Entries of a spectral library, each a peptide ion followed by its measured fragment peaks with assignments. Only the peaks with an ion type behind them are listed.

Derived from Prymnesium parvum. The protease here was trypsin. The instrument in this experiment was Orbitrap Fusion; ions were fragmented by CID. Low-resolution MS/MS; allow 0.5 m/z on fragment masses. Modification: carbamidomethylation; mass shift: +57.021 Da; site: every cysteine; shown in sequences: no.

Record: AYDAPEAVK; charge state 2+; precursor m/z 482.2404
136.1 4 "Imm-Y"
147.2 3 "y1"
207.2 41 "a2"
235.1 37 "b2"
246.2 2 "y2"
272.2 8 "y5^2+"
350.1 21 "b3"
421.2 19 "b4"
422.3 2 "b4 M+1"
446.2 6 "y4"
473.3 31 "precursor-H2O^2+"
543.4 21 "y5"
614.4 18 "y6"
718.4 2 "b7"
729.4 100 "y7"
817.4 7 "b8"
Match confidence: secure, 99%

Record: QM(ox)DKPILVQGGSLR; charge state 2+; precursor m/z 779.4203
501.1 5 "b4-H2O"
520.4 3 "y10^2+"
598.4 4 "b5-H2O"
617.3 6 "y6"
715.5 10 "y13^2+"
770.4 100 "precursor-H2O^2+"
829.6 6 "y8"
842.5 5 "b7"
843.5 2 "b7 M+1"
1039.8 19 "y10"
1282.7 5 "y12"
Match confidence: secure, 99%